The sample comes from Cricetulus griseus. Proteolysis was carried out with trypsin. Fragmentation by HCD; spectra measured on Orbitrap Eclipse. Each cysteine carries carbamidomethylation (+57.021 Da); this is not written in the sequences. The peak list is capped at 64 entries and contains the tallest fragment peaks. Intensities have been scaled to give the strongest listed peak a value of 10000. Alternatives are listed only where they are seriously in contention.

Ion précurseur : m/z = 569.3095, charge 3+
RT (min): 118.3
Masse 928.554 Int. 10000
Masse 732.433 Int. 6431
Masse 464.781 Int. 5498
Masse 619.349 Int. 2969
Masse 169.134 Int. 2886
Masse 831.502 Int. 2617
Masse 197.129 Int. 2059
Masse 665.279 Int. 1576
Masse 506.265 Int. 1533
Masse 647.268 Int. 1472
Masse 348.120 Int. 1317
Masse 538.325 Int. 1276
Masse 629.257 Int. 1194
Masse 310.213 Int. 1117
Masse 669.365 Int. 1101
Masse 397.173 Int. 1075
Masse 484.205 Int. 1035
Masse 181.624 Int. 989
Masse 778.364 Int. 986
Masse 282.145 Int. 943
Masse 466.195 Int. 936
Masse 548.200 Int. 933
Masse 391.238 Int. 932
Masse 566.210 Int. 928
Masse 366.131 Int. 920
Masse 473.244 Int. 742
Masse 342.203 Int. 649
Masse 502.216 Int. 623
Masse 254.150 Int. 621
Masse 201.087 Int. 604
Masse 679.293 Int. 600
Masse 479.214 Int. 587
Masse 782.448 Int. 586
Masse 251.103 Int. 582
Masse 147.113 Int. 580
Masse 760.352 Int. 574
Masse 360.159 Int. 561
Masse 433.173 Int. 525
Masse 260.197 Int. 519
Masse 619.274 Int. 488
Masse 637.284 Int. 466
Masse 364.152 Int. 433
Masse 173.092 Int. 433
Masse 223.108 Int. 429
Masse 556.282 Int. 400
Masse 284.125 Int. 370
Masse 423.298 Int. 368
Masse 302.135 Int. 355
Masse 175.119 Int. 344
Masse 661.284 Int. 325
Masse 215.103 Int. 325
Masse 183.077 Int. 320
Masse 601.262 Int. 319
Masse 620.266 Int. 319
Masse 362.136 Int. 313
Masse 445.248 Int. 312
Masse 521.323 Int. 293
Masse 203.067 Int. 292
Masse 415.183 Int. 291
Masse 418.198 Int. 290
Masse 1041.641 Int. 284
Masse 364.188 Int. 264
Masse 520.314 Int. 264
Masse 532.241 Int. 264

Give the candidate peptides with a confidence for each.
EAVDSYLPVILDMIK (0.99)

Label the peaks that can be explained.
y8 928.554 | y6 732.433 | y8 2+ 464.781 | y5 619.349 | int(PV-CO) 169.134 | y7 831.502 | int(PV) 197.129 | b6 665.279 | y4 506.265 | b6-H2O 647.268 | int(DSY-H2O) 348.120 | int(PVILD) 538.325 | int(LPV) 310.213 | int(PVILDM) 669.365 | b4-H2O 397.173 | b5-H2O 484.205 | b7 778.364 | b3-H2O 282.145 | y3 391.238 | int(DSY) 366.131 | int(ILDM) 473.244 | int(ILD) 342.203 | b5 502.216 | b2 201.087 | int(DSYL) 479.214 | int(SY) 251.103 | y1 147.113 | b7-H2O 760.352 | int(LDM) 360.159 | y2 260.197 | a6 637.284 | a2 173.092 | int(SY-CO) 223.108 | int(VDS-H2O) 284.125 | int(LPVI) 423.298 | int(VDS) 302.135 | int(VD) 215.103 | b2-H2O 183.077 | y9 2+ 521.323 | int(DS) 203.067 | b4 415.183 | y9 1041.641 | int(SYL) 364.188

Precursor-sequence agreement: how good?
Against the calculated m/z of 569.3075, the error is +3.4 ppm.

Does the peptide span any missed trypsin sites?
Missed sites: 0.

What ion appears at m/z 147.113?
Ion y1 is the peak at m/z 147.113: the last residue (K), charge 1+.

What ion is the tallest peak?
The peak at m/z 928.554 is y8: the last 8 residues (PVILDMIK), charge 1+.